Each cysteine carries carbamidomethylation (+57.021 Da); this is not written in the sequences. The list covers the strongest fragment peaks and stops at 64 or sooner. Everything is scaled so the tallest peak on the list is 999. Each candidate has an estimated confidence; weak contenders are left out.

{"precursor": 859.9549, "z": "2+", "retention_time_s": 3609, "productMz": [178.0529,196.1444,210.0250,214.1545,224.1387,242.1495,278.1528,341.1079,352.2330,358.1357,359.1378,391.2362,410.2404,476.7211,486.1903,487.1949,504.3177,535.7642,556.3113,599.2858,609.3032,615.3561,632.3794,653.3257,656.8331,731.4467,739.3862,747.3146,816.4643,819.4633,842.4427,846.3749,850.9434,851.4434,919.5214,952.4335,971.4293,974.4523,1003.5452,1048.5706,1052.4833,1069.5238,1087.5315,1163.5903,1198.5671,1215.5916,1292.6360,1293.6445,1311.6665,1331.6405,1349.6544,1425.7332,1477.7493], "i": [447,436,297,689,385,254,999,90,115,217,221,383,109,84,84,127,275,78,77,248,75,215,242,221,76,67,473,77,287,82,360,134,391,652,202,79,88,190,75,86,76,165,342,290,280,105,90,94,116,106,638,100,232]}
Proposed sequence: QLKGEDETSVQLIMK [99%]
Modified residues: none
Chemical formula: C73H127N19O26S
Mass error: +1.9 ppm
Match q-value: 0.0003
Protein: Leucine-rich repeat-containing protein DDB_G0290503 isoform X1 (LOC106569441, A0ABM3CUI0)
Species: Salmo salar
Measured neutral mass: 1717.895 Da
Residues the ladder does not order: Q1-L2, T8-S9, M14-K15
Explained peaks: 278.15 -> y2, 391.24 -> y3, 504.32 -> y4, 632.38 -> y5, 731.45 -> y6, 919.52 -> y8, 1048.57 -> y9, 1163.59 -> y10, 1292.64 -> y11, 1349.65 -> y12, 1477.75 -> y13, 739.39 -> y13 2+, 242.15 -> b2, 556.31 -> b5, 1087.53 -> b10, 1215.59 -> b11, 615.36 -> y5-NH3, 1331.64 -> y12-H2O, 224.14 -> b2-H2O, 352.23 -> b3-H2O, 410.24 -> b4-NH3, 653.33 -> b6-H2O, 971.43 -> b9-NH3, 1069.52 -> b10-H2O, 535.76 -> b10-NH3 2+, 1198.57 -> b11-NH3, 599.29 -> b11-H2O 2+, 1311.67 -> b12-NH3, 214.15 -> a2, 850.94 -> prec-H2O 2+, 851.44 -> prec-NH3 2+, 1293.64 -> y11 iso1

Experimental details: Sample origin: Salmo salar. Plasma diluted to 40 µg protein, in-solution trypsin digestion, ZipTip C18 cleanup; nanoLC on 50 cm Acclaim PepMap C18 coupled to Q Exactive, DDA top-10 HCD, label-free MS1 quantification with MaxQuant. Experimental condition: material: blood plasma. enzyme=trypsin. The experiment used Q Exactive as its mass spectrometer.